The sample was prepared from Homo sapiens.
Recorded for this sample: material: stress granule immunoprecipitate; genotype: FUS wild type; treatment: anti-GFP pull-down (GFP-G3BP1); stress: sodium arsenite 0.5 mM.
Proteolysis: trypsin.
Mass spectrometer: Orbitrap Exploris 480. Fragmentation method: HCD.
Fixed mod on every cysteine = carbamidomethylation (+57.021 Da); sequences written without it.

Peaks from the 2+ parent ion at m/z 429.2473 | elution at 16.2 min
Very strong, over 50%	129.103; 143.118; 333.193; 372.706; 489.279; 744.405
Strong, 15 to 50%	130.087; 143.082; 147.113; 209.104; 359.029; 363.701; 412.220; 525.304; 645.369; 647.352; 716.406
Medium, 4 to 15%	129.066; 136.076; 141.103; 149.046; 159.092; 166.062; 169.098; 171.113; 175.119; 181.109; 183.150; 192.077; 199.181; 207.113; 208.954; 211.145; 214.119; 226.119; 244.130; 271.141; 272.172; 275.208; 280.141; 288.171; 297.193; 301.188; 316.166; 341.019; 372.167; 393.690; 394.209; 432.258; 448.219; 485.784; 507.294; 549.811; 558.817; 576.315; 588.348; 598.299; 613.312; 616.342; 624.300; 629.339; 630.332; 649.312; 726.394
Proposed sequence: LPAKDWK
Posterior probability: 99%
Next best: none
Formula: C41H64N10O10
Calculated mass: 856.4807 Da
Explained intensity: 57%
Backbone bonds with an ion: 6 of 6
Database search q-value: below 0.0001
Source protein: Enhancer of mRNA-decapping protein 4 (EDC4, Q6P2E9)
Location: 904-910
Species: Homo sapiens
Order not shown by the fragments: none
Fragment ions: 147.113 = y1 | 333.193 = y2 | 448.219 = y3 | 576.315 = y4 | 647.352 = y5 | 744.405 = y6 | 372.706 = y6^2+ | 211.145 = b2 | 525.304 = b5 | 129.103 = y1-18 | 130.087 = y1-17 | 316.166 = y2-17 | 629.339 = y5-18 | 630.332 = y5-17 | 726.394 = y6-18 | 363.701 = y6-18^2+ | 507.294 = b5-18 | 183.150 = a2 | 141.103 = PA-28 internal | 169.098 = PA internal | 244.130 = KD internal | 297.193 = PAK internal | 412.220 = PAKD internal | 598.299 = PAKDW internal | 159.092 = W immonium